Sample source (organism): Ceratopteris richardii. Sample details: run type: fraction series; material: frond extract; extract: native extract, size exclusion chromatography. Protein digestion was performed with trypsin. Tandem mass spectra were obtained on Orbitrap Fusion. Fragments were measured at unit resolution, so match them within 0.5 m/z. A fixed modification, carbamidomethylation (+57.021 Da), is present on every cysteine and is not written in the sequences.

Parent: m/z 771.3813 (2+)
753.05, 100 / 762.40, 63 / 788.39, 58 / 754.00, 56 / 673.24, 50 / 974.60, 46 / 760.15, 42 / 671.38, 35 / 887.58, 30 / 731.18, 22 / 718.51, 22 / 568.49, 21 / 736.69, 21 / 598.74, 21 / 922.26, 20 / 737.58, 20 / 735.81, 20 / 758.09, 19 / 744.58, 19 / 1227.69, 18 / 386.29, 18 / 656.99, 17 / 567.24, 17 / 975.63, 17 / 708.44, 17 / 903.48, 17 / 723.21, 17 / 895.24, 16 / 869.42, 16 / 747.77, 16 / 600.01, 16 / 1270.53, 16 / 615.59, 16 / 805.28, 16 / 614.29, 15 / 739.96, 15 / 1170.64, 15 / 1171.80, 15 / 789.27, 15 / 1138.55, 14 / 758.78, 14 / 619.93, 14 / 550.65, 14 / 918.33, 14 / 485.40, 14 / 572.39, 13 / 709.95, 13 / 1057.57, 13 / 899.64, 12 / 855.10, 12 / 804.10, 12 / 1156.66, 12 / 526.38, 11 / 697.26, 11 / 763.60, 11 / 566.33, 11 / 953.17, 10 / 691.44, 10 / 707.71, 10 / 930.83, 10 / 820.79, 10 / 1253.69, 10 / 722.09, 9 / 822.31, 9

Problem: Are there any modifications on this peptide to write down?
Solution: No, there is none to report.

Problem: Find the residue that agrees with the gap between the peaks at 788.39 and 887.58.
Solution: Delta = 99.19; match: valine (V) (residue mass 99.07).

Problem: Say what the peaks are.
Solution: 386.29 [y3 +NPR], 485.40 [y4 +V], 572.39 [y5 +S], 673.24 [y6 +T], 788.39 [y7 +D], 887.58 [y8 +V], 974.60 [y9 +S], 1170.64 [y11 +PV], 1227.69 [y12 +G], 671.38 [y13 2+ +N], 568.49 [b6], 869.42 [b9 +SVD], 1057.57 [b11 +TS], 1156.66 [b12 +V], 1270.53 [b13 +N], 1138.55 [b12-H2O], 1253.69 [b13-NH3], 762.40 [precursor-H2O 2+], 789.27 [y7 13C], 975.63 [y9 13C]

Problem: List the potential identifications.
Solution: AENGPVSVDTSVNPR [very high]

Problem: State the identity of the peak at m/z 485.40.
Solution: At m/z 485.40 the ion is y4, which denotes the last 4 residues (VNPR), charge 1+.